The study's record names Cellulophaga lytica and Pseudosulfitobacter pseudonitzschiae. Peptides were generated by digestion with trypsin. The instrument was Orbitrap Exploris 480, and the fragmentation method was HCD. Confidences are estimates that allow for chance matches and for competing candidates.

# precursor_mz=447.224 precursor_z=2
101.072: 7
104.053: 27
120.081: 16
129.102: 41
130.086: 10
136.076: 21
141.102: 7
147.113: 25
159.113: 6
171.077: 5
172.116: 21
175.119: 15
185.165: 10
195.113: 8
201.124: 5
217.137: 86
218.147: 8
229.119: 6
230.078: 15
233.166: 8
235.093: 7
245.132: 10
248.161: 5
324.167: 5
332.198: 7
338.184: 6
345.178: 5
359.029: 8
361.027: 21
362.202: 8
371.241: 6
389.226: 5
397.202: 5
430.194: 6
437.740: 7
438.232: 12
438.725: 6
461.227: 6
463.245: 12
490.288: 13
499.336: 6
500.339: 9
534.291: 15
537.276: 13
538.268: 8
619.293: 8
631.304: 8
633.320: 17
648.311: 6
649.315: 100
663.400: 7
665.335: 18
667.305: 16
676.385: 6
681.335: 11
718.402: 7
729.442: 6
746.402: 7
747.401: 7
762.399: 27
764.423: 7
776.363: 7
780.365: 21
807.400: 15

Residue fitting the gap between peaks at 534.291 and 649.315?
The distance between the peaks is 115.024, which fits the residue mass of aspartate (D), 115.027.

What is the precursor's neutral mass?
Using (m/z − 1.00728) × 2, the mass is 892.433 Da.

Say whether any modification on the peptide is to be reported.
The answer is no.

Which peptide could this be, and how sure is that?
MIDATNTK, 0.99

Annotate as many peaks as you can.
- imm M, 104.05
- y1-H2O, 129.10
- y1-NH3, 130.09
- y1, 147.11
- a2, 217.14
- b2, 245.13
- y2, 248.16
- y3-NH3, 345.18
- y3, 362.20
- y4, 463.25
- y5, 534.29
- y6-H2O, 631.30
- y6, 649.32
- y7, 762.40

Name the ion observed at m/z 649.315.
The peak at m/z 649.315 is assigned to y6, which represents the last 6 residues (DATNTK), charge 1+.

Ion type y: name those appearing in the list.
y1, y2, y3, y4, y5, y6 and y7.